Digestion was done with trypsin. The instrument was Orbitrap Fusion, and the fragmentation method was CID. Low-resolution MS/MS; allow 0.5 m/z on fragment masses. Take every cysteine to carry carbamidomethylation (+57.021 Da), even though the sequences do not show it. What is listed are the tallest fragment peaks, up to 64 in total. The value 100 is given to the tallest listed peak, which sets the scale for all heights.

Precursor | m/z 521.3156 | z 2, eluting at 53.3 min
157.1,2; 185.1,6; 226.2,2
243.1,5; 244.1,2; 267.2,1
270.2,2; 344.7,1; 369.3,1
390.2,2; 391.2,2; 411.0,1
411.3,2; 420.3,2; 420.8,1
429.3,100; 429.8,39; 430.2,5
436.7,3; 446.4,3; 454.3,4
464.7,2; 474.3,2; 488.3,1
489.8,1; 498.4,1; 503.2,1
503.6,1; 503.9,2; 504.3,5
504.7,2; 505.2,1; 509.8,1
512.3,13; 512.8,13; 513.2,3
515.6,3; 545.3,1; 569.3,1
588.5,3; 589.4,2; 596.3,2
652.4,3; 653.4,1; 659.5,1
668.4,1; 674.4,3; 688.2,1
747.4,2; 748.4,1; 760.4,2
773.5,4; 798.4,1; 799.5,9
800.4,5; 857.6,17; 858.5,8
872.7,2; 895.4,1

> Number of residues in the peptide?
11 residues.

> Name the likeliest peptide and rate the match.
IAPTAAASVIK
Certainty: high, 99%
Not ruled out: n/a

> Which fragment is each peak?
  429.3 y9 2+ or y4-NH3
  857.6 y9
  512.3 precursor-H2O 2+
  858.5 y9 iso1
  185.1 b2
  243.1 y2-NH3
  454.3 b5
  588.5 y6
  446.4 y4
  420.3 y9-H2O 2+
  589.4 y6 iso1

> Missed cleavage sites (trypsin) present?
None.